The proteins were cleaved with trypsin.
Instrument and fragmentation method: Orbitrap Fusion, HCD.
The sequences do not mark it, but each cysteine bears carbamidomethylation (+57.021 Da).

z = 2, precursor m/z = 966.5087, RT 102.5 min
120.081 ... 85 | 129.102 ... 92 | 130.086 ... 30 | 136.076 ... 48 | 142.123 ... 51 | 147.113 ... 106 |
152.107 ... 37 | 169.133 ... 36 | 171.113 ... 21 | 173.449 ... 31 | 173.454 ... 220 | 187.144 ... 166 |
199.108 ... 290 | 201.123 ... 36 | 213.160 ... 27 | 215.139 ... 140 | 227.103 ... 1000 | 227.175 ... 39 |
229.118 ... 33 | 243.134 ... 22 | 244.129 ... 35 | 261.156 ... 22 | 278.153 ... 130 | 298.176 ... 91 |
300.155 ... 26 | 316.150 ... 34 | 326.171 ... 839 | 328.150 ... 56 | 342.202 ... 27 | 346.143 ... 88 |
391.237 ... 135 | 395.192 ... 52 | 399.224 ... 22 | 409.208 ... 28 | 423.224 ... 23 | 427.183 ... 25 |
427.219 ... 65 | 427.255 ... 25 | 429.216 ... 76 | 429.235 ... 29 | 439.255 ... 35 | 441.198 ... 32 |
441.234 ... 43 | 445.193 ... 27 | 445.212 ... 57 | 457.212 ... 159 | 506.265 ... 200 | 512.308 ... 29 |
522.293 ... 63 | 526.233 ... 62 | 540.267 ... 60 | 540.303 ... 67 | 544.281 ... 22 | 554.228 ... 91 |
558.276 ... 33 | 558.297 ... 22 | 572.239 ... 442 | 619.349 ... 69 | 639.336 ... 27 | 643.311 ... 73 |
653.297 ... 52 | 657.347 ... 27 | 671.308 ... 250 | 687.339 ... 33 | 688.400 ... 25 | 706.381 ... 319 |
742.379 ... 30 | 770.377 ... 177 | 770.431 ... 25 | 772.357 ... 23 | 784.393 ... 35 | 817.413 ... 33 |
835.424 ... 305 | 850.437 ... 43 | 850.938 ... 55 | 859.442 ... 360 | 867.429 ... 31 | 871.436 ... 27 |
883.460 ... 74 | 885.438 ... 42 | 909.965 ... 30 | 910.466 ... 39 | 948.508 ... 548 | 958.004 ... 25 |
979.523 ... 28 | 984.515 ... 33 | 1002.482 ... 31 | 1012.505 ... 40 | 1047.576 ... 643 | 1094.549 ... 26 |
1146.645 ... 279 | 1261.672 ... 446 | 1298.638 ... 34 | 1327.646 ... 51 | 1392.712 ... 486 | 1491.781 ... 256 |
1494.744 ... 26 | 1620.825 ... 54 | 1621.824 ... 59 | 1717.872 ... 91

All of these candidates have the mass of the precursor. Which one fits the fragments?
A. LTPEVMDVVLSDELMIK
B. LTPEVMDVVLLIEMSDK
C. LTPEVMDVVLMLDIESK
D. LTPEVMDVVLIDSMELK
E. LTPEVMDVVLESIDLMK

LTPEVMDVVLESIDLMK, choice E. b and y ions with a match: 18 for A, 17 for B, 17 for C, 17 for D and 22 for E.

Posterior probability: 99%
Assigned peaks: 147.113 y1, 278.153 y2, 391.237 y3, 506.265 y4, 619.349 y5, 706.381 y6, 835.424 y7, 948.508 y8, 1047.576 y9, 1146.645 y10, 1261.672 y11, 1392.712 y12, 1491.781 y13, 1620.825 y14, 1717.872 y15, 859.442 y15(2+), 909.965 y16(2+), 215.139 b2, 441.234 b4, 540.303 b5, 885.438 b8, 984.515 b9, 129.102 y1-18, 130.086 y1-17, 817.413 y7-18, 850.437 y15-18(2+), 423.224 b4-18, 522.293 b5-18, 867.429 b8-18, 187.144 a2, 512.308 a5, 958.004 parent-17(2+), 171.113 int TP-28, 199.108 int TP, 201.123 int SI, 213.160 int VL, 227.103 int PE, 229.118 int EV, 243.134 int LE, 316.150 int SID, 326.171 int PEV, 328.150 int TPE, 342.202 int VLE, 346.143 int VMD, 427.219 int TPEV, 427.255 int DVVL, 429.235 int VLES, 445.193 int ESID, 445.212 int VMDV, 457.212 int PEVM, 572.239 int PEVMD, 671.308 int PEVMDV, 850.938 y15-18(2+)+i, 910.466 y16(2+)+i, 1621.824 y14+i